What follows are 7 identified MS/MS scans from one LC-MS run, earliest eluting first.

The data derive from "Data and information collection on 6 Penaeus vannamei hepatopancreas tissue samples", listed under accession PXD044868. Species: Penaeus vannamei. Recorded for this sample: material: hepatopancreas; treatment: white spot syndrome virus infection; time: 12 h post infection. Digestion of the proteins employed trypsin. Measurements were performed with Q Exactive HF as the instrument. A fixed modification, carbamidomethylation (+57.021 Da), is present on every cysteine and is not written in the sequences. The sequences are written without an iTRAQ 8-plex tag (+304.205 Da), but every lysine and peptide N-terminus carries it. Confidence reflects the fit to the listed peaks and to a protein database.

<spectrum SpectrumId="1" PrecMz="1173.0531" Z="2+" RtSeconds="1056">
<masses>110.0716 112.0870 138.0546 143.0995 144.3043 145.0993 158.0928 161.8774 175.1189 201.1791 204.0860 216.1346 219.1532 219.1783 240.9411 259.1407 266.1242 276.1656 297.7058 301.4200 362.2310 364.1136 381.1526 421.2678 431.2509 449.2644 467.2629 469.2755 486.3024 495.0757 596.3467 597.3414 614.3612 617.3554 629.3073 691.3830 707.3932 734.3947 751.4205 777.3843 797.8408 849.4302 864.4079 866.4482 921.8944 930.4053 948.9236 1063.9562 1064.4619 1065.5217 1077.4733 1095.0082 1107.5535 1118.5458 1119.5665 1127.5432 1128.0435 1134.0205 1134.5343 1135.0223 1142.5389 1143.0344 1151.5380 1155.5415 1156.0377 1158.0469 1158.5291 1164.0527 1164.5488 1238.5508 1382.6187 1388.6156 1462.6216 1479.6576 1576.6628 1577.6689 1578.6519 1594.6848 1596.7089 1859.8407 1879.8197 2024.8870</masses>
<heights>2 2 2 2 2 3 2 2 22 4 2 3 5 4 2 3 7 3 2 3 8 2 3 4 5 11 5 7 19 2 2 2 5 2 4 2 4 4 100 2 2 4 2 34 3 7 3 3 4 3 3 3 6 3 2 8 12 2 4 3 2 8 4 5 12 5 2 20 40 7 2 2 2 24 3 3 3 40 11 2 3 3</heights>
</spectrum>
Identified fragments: 110.07 H immonium | 112.09 R-NH3 immonium | 158.09 y1-NH3+ | 175.12 y1+ | 259.14 y2-NH3+ | 266.12 int HQ | 276.17 y2+ | 362.23 b1+ | 381.15 int DHQ | 421.27 a2+ | 431.25 b2-H2O+ | 449.26 b2+ | 469.28 y4-NH3+ | 486.30 y4+ | 596.35 y5-H2O+ | 614.36 y5+ | 617.36 b4+ | 734.39 y6-NH3+ | 751.42 y6+ | 777.38 b5+ | 797.84 b12++ | 864.41 b6+ | 866.45 y7+ | 921.89 b14-NH3++ | 930.41 b14++ | 948.92 y16++ | 1077.47 b17-NH3++ | 1107.55 b8+ | 1164.05 precursor-H2O++ | 1164.55 precursor-NH3++ | 1238.55 y10+ | 1462.62 b11-NH3+ | 1479.66 b11+ | 1576.66 b12-H2O+ | 1577.67 b12-NH3+ | 1594.68 b12+ | 1879.82 y16-NH3+
Best hit: GSPACSSRPCDDHQPLTR 99%
Share of listed intensity explained: 71% | Source protein: Pacifastin light chain-like serine proteinase inhibitor (A0A0K2CT08) | Residues whose order the peaks leave open: P3-A4, S7-R8, P9-D11, P15-L16

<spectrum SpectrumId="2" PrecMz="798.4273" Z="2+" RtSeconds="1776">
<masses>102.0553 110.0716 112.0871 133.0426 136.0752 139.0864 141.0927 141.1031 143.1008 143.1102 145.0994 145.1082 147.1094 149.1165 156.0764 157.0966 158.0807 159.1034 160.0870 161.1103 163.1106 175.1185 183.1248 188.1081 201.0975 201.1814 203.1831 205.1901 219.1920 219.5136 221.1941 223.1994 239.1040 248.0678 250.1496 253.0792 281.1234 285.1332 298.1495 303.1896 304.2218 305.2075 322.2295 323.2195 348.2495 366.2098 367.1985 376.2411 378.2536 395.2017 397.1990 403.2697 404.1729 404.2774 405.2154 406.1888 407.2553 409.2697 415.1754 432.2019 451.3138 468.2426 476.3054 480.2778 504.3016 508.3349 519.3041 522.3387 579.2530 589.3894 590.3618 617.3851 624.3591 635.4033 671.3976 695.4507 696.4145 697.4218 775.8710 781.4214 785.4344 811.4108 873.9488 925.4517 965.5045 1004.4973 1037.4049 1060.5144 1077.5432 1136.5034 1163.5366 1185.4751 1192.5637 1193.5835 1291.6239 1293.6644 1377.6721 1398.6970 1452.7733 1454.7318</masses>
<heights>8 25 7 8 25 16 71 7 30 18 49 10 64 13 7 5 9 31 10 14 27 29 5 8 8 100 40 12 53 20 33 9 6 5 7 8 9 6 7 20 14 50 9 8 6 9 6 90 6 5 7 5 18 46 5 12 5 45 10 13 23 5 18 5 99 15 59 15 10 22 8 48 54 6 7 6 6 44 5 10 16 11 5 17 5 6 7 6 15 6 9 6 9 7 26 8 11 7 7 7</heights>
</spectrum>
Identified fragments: 102.06 E immonium | 136.08 Y immonium | 305.21 cleaved tag | 404.28 b1+ | 451.31 y1+ | 508.33 y2+ | 519.30 b2+ | 671.40 y3+ | 785.43 y4+ | 811.41 b4+ | 925.45 b5+ | 1060.51 y6-NH3+ | 1077.54 y6+ | 1192.56 y7+
Best hit: VDYENYGK 90%
Share of listed intensity explained: 16% | Source protein: Neuroglian (C7M84_016522, A0A3R7PG69) | Residues whose order the peaks leave open: Y3-E4

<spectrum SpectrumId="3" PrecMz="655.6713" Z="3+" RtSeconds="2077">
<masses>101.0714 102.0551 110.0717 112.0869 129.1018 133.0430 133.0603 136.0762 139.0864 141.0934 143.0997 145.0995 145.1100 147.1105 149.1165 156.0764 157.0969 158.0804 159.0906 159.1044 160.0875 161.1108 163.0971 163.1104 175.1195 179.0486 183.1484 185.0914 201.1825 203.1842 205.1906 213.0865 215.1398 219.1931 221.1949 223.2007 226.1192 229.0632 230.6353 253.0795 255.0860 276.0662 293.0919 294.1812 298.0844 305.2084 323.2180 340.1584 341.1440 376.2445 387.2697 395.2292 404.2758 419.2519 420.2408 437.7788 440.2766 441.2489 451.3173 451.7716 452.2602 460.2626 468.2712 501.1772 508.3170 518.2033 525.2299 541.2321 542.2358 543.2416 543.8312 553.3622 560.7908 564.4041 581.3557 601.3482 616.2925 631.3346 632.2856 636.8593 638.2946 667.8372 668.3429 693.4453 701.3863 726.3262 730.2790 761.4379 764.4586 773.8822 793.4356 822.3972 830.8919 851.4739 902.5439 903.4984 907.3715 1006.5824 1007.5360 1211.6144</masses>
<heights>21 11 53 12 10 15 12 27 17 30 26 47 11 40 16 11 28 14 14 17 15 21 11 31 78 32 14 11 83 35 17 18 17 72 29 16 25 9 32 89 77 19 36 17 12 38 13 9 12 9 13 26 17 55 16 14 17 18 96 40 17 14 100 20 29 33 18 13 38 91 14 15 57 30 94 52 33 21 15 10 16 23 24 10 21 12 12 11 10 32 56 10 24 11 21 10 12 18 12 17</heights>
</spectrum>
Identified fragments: 102.06 E immonium | 112.09 R-NH3 immonium | 175.12 y1+ | 230.64 y3++ | 419.25 b1+ | 460.26 y3+ | 560.79 y9++ | 631.33 b3+ | 667.84 y11++ | 668.34 y11++ M+1 | 773.88 y13++
Best hit: NPDVDTSFLPDRER 90%
Share of listed intensity explained: 13% | Residues whose order the peaks leave open: P2-D3, V4-D5, T6-D11, R12-E13

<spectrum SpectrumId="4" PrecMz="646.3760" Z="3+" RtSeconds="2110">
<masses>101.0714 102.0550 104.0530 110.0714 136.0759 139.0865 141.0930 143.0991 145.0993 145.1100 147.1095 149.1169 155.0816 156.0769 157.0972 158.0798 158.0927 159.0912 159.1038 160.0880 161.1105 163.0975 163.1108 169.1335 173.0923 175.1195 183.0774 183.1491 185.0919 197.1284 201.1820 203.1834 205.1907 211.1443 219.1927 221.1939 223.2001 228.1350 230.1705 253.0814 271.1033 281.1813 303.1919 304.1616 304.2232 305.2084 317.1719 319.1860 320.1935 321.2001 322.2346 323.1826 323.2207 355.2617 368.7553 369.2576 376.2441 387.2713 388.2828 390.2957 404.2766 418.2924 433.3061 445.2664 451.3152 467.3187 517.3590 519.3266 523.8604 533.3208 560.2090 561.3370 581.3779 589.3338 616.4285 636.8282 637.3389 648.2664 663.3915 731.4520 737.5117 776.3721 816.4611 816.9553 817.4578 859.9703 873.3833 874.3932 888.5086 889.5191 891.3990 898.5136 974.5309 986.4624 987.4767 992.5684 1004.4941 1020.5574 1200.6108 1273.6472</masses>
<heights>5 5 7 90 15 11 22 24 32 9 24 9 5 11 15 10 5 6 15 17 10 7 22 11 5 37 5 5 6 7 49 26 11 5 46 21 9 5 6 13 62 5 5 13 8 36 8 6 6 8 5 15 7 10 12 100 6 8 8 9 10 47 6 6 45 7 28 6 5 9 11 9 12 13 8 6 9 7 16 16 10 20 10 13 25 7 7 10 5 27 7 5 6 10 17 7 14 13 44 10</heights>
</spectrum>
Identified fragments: 102.06 E immonium | 158.09 y1-NH3+ | 175.12 y1+ | 304.16 y2+ | 369.26 b1++ | 467.32 b3++ | 523.86 b4++ | 581.38 b5++ | 737.51 b1+ | 776.37 y6+ | 873.38 y7-H2O+ | 874.39 y7-NH3+ | 891.40 y7+ | 986.46 y8-H2O+ | 987.48 y8-NH3+ | 1004.49 y8+ | 1200.61 y10+
Best hit: KPVLDLTEEER 99%
Share of listed intensity explained: 21% | Source protein: Chloride channel protein 2 (C7M84_003219, A0A423TNN1) | Residues whose order the peaks leave open: P2-V3, L6-E9

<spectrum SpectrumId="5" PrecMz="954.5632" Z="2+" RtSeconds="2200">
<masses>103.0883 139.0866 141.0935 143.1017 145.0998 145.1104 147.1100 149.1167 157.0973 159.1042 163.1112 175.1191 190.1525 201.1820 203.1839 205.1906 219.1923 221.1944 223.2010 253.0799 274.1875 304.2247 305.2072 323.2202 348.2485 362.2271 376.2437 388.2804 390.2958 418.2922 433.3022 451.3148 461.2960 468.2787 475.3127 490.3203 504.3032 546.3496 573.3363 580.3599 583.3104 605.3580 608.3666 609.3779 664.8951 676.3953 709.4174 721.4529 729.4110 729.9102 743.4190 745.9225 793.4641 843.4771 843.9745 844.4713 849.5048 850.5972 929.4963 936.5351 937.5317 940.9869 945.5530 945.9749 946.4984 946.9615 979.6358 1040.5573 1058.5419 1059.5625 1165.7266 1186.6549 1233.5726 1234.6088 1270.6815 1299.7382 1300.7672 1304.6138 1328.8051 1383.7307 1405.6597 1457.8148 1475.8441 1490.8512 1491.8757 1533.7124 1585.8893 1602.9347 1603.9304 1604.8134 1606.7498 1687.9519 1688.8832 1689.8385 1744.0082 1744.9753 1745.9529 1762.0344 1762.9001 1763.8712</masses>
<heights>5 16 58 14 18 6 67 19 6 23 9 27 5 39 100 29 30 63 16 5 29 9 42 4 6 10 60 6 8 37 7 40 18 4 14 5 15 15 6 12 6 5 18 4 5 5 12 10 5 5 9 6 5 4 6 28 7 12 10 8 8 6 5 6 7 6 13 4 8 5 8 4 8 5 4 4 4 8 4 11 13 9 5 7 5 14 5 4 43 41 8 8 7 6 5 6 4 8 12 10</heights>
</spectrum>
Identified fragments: 390.30 a1+ | 418.29 b1+ | 451.31 y1+ | 580.36 y2+ | 664.90 b5++ | 729.41 b6++ | 729.91 b6++ M+1 | 743.42 y3+ | 745.92 y6++ | 850.60 b2+ | 929.50 y4+ | 945.55 precursor-H2O++ | 979.64 b3+ | 1058.54 y5+ | 1165.73 b4+ | 1328.81 b5+ | 1457.81 b6+ | 1490.85 y6+
Best hit: IKEWYEK 90%
Share of listed intensity explained: 14% | Source protein: Keratin, type I cytoskeletal 10 (KRT10, P13645) | Residues whose order the peaks leave open: none

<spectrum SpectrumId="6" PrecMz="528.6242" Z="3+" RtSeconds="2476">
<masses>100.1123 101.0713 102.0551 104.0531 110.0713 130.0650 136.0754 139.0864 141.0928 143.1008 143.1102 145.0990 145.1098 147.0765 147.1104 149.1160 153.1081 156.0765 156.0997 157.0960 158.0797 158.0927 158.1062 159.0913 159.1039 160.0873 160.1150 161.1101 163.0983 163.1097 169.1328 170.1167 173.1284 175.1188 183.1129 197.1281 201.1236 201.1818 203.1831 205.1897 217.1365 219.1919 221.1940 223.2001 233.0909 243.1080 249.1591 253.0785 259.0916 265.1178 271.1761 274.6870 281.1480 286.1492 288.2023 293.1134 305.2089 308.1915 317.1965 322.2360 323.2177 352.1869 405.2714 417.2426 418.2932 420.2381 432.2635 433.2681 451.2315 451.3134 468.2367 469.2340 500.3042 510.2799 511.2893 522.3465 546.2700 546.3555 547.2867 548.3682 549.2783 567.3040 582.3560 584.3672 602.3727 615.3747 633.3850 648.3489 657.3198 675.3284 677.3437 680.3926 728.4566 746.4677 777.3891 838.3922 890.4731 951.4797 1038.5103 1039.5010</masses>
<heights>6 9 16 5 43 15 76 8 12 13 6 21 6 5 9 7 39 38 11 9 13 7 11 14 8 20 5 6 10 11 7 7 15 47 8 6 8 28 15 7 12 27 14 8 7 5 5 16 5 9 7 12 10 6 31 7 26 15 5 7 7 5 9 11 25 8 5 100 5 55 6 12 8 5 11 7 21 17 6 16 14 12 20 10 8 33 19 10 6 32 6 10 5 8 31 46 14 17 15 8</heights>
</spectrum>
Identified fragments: 101.07 Q immonium | 102.06 E immonium | 136.08 Y immonium | 158.09 y1-NH3+ | 175.12 y1+ | 271.18 y2-NH3+ | 288.20 y2+ | 405.27 a1+ | 417.24 y3+ | 433.27 b1+ | 546.36 b2+ | 615.37 b3-H2O+ | 633.39 b3+ | 657.32 y5-H2O+ | 675.33 y5+ | 728.46 b4-H2O+ | 746.47 b4+ | 838.39 y6+ | 951.48 y7+ | 1038.51 y8+
Best hit: QISLYEEEIR 99%
Share of listed intensity explained: 34% | Source protein: Laminin subunit gamma-1 (C7M84_012048, A0A3R7NXU5) | Residues whose order the peaks leave open: none

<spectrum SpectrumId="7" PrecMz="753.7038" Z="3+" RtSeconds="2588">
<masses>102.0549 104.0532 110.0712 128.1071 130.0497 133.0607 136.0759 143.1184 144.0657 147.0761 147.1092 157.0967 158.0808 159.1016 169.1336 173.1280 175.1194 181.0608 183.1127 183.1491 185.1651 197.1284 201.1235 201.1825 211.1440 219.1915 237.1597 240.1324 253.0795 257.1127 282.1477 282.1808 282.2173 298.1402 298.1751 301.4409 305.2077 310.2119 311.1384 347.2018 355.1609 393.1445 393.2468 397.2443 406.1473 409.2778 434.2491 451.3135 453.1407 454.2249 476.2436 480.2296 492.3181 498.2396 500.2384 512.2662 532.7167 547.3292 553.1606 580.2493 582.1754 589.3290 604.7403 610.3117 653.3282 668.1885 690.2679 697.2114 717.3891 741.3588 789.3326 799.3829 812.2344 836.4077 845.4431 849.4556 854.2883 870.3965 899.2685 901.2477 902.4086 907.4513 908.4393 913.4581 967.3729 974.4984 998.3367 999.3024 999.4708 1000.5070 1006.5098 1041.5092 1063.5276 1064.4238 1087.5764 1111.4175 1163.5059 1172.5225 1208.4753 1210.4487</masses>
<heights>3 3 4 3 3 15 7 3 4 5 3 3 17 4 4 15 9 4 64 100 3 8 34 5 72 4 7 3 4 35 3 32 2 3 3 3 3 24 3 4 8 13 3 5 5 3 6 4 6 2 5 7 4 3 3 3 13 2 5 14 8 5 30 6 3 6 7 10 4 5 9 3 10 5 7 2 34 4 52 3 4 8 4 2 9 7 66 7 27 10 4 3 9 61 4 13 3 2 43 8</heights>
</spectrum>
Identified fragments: 102.05 E immonium | 104.05 M immonium | 175.12 y1+ | 347.20 y3+ | 476.24 y4+ | 589.33 y5+ | 610.31 b3+ | 717.39 y6+ | 741.36 b4+ | 845.44 y7+ | 870.40 b5+ | 974.50 y8+ | 1087.58 y9+ | 1172.52 b9+
Best hit: SSMMEGSGTLEQQLEATR 90%
Share of listed intensity explained: 6% | Source protein: Spectrin alpha chain (C7M84_018870, A0A3R7LUE4) | Residues whose order the peaks leave open: S1-M3, G6-T9, A16-T17